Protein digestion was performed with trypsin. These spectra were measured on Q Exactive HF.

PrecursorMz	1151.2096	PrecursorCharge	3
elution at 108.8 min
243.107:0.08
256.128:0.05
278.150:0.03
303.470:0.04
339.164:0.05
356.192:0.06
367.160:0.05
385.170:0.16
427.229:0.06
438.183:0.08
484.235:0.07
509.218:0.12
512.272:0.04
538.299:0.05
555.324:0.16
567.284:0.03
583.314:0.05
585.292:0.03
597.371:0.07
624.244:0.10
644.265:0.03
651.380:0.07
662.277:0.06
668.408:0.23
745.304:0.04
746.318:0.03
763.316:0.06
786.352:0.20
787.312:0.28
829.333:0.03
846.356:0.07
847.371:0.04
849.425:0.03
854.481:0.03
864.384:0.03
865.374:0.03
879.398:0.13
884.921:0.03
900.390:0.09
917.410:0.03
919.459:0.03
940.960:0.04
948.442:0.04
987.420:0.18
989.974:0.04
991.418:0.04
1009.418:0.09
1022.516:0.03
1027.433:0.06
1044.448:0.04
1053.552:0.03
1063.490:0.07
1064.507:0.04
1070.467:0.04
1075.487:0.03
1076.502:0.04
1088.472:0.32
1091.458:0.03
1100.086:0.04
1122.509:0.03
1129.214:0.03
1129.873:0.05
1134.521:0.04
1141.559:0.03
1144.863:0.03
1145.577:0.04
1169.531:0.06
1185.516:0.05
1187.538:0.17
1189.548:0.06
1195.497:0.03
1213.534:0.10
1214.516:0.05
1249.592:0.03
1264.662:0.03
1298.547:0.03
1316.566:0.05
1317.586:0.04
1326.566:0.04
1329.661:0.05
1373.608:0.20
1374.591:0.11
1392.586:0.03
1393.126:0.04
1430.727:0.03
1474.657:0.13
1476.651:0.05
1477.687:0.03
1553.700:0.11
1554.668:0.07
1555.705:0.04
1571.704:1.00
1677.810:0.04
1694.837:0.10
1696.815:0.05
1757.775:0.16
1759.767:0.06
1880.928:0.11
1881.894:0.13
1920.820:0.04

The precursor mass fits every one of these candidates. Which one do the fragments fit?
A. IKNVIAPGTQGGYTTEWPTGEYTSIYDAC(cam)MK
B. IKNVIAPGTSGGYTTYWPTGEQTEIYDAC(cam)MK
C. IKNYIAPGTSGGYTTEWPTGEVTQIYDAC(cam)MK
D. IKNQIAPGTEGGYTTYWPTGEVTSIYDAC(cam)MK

D; IKNQIAPGTEGGYTTYWPTGEVTSIYDAC(cam)MK.

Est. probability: 99%
Peaks accounted for: 243.11: int. NQ, 256.13: int. PGT, 278.15: y2, 356.19: int. NQI, 385.17: int. PGTE, 427.23: int. NQIA, 438.18: y3, 484.24: int. PTGEV, 509.22: y4, 597.37: b5, 624.24: y5, 651.38: b6-NH3, 668.41: b6, 786.35: y14++, 787.31: y6, 879.40: y15++, 900.39: y7, 940.96: b17++, 987.42: y8, 1070.47: y9-H2O, 1088.47: y9, 1134.52: y19-H2O++, 1169.53: y10-H2O, 1187.54: y10, 1316.57: y11, 1329.66: b13, 1373.61: y12, 1392.59: y25++, 1430.73: b14, 1474.66: y13, 1553.70: y14-H2O, 1554.67: y14-NH3, 1571.70: y14, 1677.81: b16-NH3, 1694.84: b16, 1757.78: y15, 1880.93: b17, 1920.82: y16